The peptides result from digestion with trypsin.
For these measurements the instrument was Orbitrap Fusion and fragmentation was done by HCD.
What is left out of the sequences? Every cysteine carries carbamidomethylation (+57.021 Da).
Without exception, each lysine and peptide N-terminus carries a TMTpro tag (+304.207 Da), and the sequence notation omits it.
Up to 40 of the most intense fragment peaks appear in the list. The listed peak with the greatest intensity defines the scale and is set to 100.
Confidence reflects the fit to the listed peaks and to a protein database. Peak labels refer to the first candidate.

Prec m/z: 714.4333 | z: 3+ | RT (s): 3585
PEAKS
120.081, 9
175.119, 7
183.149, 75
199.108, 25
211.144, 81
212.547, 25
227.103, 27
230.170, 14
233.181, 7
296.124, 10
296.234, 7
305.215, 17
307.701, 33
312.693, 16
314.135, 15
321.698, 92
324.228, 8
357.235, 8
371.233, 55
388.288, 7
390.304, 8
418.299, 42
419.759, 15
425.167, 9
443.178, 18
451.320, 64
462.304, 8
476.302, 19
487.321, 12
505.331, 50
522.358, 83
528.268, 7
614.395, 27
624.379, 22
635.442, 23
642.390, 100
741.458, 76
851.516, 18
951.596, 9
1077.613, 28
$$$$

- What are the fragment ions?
  - 642.390: b3
- 321.698: b3^2
- 522.358: y2
- 211.144: int PL
- 741.458: b4
- 183.149: int PL-28
- 451.320: y1
- 371.233: b4^2
- 505.331: b2
- 418.299: b1
- 1077.613: y7
- 614.395: a3
- 227.103: int PE
- 199.108: int PE-28
- 635.442: y3
- 624.379: b3-18
- 476.302: b6^2
- 443.178: int PESE
- 851.516: y5
- 305.215: cleaved tag
- 312.693: b3-18^2
- 419.759: b5^2
- 314.135: int PES
- 487.321: b2-18
- 296.124: int PES-18
- 951.596: b6
- 324.228: int PLI
- 390.304: a1

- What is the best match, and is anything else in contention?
  LSHVPLIPESEIAK - confident

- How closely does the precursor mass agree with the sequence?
  The calculated m/z is 714.4324, so the error is +1.3 ppm.

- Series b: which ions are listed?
  b1, b2, b3, b4, b5 and b6.

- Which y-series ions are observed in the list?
  y1, y2, y3, y5 and y7.